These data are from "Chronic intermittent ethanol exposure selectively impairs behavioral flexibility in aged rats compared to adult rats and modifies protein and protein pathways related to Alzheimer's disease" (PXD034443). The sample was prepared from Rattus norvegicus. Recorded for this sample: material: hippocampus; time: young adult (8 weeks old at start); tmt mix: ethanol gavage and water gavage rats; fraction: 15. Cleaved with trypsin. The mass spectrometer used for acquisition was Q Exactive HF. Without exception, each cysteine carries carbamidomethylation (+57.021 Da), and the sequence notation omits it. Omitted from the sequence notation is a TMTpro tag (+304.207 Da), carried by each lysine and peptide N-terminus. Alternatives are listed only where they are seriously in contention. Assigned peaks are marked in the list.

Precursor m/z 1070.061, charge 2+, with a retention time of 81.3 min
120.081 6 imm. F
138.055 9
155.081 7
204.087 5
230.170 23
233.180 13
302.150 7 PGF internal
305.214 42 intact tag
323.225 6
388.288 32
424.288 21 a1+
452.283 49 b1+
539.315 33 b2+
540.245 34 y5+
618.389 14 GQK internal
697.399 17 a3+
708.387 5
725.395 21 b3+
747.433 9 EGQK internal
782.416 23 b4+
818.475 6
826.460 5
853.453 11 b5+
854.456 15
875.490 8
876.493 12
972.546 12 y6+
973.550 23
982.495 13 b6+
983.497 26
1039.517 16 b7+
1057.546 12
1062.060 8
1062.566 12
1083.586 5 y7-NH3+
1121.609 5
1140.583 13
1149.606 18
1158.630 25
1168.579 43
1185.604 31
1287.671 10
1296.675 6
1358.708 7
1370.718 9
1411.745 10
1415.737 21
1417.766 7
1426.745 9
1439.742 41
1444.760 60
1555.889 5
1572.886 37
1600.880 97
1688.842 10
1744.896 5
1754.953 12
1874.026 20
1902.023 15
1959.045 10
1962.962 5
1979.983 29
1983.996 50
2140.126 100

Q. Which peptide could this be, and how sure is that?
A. FSWGAEGQKPGFGY (confidence 99%)

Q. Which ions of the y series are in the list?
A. y5 and y6.

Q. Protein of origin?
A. Myelin basic protein (Mbp, P02688), residues 138 to 151.